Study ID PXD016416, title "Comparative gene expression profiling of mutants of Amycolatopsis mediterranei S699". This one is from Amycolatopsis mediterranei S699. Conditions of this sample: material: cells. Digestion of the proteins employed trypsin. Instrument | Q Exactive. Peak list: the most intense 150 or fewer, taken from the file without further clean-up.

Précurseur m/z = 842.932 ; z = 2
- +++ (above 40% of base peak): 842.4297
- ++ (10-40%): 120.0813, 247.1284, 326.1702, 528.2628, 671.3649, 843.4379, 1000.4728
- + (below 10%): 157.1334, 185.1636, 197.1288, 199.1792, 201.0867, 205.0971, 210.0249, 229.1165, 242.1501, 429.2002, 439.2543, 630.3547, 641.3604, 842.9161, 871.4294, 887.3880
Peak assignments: {"843.4379": "a8", "326.1702": "int(EPV)", "247.1284": "y2", "1000.4728": "b9", "528.2628": "b5", "439.2543": "int(PVEI)", "641.3604": "b6", "871.4294": "b8", "229.1165": "y2-18", "185.1636": "a2"}
First choice: IVDAEITEEPVEILD
Reliability: highly likely, 90%
Could also be: none
Modifications: none; Chemical formula: C74H121N15O29; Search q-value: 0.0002; Protein match: Mov34/MPN/PAD-1 family protein (RAM_39630, A0A9R0UD29); Location: 121-135; Neutral mass: 1683.849 Da; Order not shown by the fragments: I1-E5, T7-E8, P10-I13, L14-D15